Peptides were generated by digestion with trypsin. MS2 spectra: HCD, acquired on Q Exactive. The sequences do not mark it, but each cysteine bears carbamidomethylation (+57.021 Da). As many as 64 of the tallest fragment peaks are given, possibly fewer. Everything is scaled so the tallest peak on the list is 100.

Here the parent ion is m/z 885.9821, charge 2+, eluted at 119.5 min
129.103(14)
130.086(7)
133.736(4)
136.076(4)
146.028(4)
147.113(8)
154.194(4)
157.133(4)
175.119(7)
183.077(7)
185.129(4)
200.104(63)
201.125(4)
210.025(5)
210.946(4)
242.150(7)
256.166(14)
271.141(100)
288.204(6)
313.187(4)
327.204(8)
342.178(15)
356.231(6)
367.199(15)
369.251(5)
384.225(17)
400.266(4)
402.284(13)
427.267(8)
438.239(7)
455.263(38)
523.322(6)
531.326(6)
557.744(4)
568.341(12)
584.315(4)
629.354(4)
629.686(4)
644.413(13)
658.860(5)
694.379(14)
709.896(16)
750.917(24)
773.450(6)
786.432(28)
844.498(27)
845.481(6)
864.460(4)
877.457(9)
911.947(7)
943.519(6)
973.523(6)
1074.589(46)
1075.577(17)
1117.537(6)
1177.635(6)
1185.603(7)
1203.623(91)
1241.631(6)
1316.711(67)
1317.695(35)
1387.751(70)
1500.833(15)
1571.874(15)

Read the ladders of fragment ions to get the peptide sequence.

In neutral form, the 2+ precursor at m/z 885.9821 has a mass of 1769.950 Da.

y ladder from the C-terminus, baseline water + proton = 19.018:
y1 147.113: +128.095 = K
y3 402.284: +255.171 = a gap that could be R + V
y4 531.326: +129.042 = E
y5 644.413: +113.087 = L/I
y6 773.450: +129.037 = E
y7 844.498: +71.048 = A
y8 973.523: +129.025 = E
y9 1074.589: +101.066 = T
y10 1203.623: +129.034 = E
y11 1316.711: +113.088 = L/I
y12 1387.751: +71.040 = A
y13 1500.833: +113.082 = L/I
y14 1571.874: +71.041 = A
From the final y ion to the full peptide (MH+): 199.08 = a gap that could be A + Q

b ladder from the N-terminus, baseline proton = 1.007:
b2 200.104: +199.097 = a gap that could be A + Q
b3 271.141: +71.037 = A
b4 384.225: +113.084 = L/I
b5 455.263: +71.038 = A
b6 568.341: +113.078 = L/I

The steps fix [gap 199.097]ALALETEAELE[gap 255.171]K, where a mass stands for residues that they leave open. Leu and Ile weigh the same, so both are written L.

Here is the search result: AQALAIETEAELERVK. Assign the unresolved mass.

- AQ: calculated 199.096, observed 199.097
- RV: calculated 255.170, observed 255.171
The peptide's calculated mass is 1769.952 Da.

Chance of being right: 0.99
Fragment matches: b3 271.141, y10 1203.623, y12 1387.751, y11 1316.711, b2 200.104, y9 1074.589, b5 455.263, y14^2 786.432, y7 844.498, y13^2 750.917, b4 384.225, y13 1500.833, y14 1571.874, b4-NH3 367.199, y1-H2O 129.103, y12^2 694.379, int(ALA) 256.166, y3 402.284, y5 644.413, b6 568.341, precursor-NH3^2 877.457, a5 427.267, y1 147.113, b2-NH3 183.077, y1-NH3 130.086, b5-NH3 438.239, y10-H2O 1185.603, y4 531.326, y6 773.450, y8 973.523, a4 356.231, y11^2 658.860, int(ALAI) 369.251, int(AL) 185.129, int(QAL) 313.187, int(AL-CO) 157.133